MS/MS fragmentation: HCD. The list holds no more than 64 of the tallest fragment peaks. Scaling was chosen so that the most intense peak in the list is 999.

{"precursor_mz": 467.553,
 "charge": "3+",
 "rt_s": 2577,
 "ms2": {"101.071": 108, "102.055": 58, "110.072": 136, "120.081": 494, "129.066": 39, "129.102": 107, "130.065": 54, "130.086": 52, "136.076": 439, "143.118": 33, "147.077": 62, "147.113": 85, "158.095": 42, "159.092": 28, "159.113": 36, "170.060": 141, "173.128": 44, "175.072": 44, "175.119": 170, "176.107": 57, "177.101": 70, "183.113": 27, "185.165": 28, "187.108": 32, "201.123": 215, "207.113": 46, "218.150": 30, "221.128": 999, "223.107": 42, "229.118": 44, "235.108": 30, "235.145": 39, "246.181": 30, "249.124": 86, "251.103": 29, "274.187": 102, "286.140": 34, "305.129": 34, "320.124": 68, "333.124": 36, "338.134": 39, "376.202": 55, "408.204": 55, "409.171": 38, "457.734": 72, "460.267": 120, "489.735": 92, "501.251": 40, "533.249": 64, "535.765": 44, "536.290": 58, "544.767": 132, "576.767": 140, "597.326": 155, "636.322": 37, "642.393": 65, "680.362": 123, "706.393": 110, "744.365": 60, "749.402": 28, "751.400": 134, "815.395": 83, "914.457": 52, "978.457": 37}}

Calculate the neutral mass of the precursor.
1399.637 Da, where the mass equals 3 times (m/z − 1.00728).

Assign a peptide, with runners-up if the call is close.
TFSSYAM[Oxidation]HWVR - firm

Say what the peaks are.
m/z 221.128: a2
m/z 120.081: immonium F
m/z 136.076: immonium Y
m/z 175.119: y1
m/z 597.326: y4
m/z 576.767: y9++
m/z 110.072: immonium H
m/z 751.400: y6-CH4SO
m/z 544.767: y9-CH4SO++
m/z 680.362: y5-CH4SO
m/z 460.267: y3
m/z 274.187: y2
m/z 489.735: y7++
m/z 249.124: b2
m/z 815.395: y6
m/z 457.734: y7-CH4SO++
m/z 320.124: internal SSY-H2O
m/z 533.249: y8++
m/z 147.077: internal SS-CO
m/z 744.365: y5
m/z 408.204: y6++
m/z 376.202: y6-CH4SO++
m/z 914.457: y7-CH4SO
m/z 207.113: internal FS-CO
m/z 175.072: internal SS
m/z 223.107: internal SY-CO
m/z 501.251: y8-CH4SO++
m/z 338.134: internal SSY
m/z 409.171: internal SSYA
m/z 978.457: y7
m/z 235.108: internal FS
m/z 251.103: internal SY
m/z 159.092: immonium W

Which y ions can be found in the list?
y1, y2, y3, y4, y5, y6, y7, y8 and y9.

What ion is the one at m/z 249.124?
m/z 249.124, ion b2, the first 2 residues (TF), charge 1+.

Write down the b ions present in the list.
b2.